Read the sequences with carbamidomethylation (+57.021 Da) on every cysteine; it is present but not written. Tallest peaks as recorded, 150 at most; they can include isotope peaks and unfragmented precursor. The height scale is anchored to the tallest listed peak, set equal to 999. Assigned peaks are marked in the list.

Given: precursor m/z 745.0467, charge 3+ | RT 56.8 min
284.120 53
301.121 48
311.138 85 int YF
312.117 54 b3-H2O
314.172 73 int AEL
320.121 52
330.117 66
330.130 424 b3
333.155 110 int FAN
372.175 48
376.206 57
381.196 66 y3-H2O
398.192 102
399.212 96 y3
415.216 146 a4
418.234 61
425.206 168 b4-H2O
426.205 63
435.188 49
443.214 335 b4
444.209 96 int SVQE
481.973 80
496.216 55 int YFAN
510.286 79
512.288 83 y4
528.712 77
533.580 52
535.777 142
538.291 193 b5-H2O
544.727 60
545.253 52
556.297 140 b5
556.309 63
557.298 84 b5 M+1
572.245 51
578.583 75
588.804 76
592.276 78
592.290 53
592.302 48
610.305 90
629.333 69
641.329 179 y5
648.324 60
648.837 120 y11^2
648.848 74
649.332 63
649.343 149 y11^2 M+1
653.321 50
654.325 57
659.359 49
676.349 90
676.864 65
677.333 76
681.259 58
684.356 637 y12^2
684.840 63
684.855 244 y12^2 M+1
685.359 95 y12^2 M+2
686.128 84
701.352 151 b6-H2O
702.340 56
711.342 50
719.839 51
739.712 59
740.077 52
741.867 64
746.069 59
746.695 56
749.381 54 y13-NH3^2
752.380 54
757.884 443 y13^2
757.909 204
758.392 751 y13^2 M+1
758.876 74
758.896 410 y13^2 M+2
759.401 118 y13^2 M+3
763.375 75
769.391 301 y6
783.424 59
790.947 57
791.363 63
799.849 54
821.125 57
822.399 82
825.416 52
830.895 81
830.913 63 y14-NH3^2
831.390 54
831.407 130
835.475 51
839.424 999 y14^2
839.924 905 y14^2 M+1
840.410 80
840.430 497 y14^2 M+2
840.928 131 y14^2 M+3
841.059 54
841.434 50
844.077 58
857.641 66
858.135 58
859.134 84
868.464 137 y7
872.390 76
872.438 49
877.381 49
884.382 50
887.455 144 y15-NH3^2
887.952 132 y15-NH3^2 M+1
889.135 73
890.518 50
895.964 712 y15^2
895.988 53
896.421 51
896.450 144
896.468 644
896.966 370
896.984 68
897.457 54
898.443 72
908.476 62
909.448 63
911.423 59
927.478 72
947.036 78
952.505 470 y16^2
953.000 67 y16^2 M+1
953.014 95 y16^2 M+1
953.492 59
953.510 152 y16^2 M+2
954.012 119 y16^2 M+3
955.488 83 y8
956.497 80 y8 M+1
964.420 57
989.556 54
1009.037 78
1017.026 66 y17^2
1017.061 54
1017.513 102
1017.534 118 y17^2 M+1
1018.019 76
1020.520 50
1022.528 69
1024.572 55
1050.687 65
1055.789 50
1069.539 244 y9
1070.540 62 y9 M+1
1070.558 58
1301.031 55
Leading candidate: EAELLYFANINSVQELSHR
Match probability: 99%
Not ruled out: none close
PTMs: none
Calculated mass: 2232.1175 Da
Error: +0.3 ppm
Protein match: DUF4332 domain-containing protein (NEF87_002450, A0ABY6HRN1)
Measured neutral mass: 2232.118 Da
Stretches of unproven order: E1-A2, N9-I10, S17-R19

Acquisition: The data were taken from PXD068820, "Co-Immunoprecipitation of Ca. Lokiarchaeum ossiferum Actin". Species of origin: Candidatus Lokiarchaeum ossiferum. The sample: material: formaldehyde-crosslinked cell lysate; treatment: IgG beads (control); extract: immunoprecipitation, on-bead digest. Digested with trypsin. The instrument used was timsTOF HT.